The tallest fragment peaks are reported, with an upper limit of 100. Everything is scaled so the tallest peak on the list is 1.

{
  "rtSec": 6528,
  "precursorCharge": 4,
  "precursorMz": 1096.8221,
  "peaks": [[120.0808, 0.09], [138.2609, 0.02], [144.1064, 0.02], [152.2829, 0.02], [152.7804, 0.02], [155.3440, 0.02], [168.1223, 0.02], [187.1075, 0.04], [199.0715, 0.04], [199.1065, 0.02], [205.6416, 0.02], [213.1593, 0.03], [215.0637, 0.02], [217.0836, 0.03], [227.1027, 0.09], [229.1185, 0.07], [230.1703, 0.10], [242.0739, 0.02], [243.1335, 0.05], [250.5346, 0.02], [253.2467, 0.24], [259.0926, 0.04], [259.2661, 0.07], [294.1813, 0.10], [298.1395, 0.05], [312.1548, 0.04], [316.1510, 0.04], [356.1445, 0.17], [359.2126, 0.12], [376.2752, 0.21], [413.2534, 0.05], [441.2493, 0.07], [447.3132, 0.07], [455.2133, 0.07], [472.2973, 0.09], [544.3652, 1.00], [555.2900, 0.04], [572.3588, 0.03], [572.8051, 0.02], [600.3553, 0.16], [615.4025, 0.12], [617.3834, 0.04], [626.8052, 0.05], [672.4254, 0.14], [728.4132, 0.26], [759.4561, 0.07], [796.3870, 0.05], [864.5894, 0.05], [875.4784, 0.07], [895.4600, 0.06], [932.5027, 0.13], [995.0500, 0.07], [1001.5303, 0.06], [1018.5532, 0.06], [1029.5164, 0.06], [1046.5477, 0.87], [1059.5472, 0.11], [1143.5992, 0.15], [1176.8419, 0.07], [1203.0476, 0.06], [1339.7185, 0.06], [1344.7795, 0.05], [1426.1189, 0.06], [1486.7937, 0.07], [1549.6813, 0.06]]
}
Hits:
* [TMT6plex]-EIQQFGNPPVFPEEVVEELESVAIVESVGDESGAPAK[TMT6plex], very likely
Modified residues: a TMT 6/10/11-plex tag on the N-terminus and a TMT 6/10/11-plex tag on K37; Molecular formula: C190[13C]8H309N43[15N]2O66; Calculated monoisotopic mass: 4383.2415 Da; Error: +4.0 ppm; Intensity explained: 77%; From protein: leucine--tRNA ligase (KIW84_054755, A0A9D5AIW8); Protein positions: 138-174; Species: Pisum sativum; Observed mass: 4383.259 Da; Residues whose order the peaks leave open: P9-V10, P12-E31
Matched peaks: 376.2752 [y1+] | 447.3132 [y2+] | 544.3652 [y3+] | 615.4025 [y4+] | 672.4254 [y5+] | 759.4561 [y6+] | 359.2126 [b1+] | 472.2973 [b2+] | 600.3553 [b3+] | 728.4132 [b4+] | 875.4784 [b5+] | 932.5027 [b6+] | 1046.5477 [b7+] | 1143.5992 [b8+] | 1339.7185 [b10+] | 1486.7937 [b11+] | 1029.5164 [b7-NH3+] | 572.3588 [a3+] | 1018.5532 [a7+] | 187.1075 [internal SV] | 199.0715 [internal ES-H2O] | 199.1065 [internal PE-CO] | 213.1593 [internal IV] | 217.0836 [internal ES] | 227.1027 [internal PE] | 229.1185 [internal EV] | 243.1335 [internal EL] | 259.0926 [internal EE] | 294.1813 [internal PPV] | 298.1395 [internal ESV-H2O] | 316.1510 [internal ESV] | 356.1445 [internal PEE] | 441.2493 [internal PPVF] | 455.2133 [internal PEEV] | 120.0808 [immonium F] | 230.1703 [cleaved tag]

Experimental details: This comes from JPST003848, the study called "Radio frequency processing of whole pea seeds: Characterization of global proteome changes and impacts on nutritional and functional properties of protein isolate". The sample was prepared from Lathyrus oleraceus subsp. oleraceus. Experimental condition: material: seed protein isolate. Enzyme used for proteolysis: trypsin. The instrument in this experiment was Q Exactive.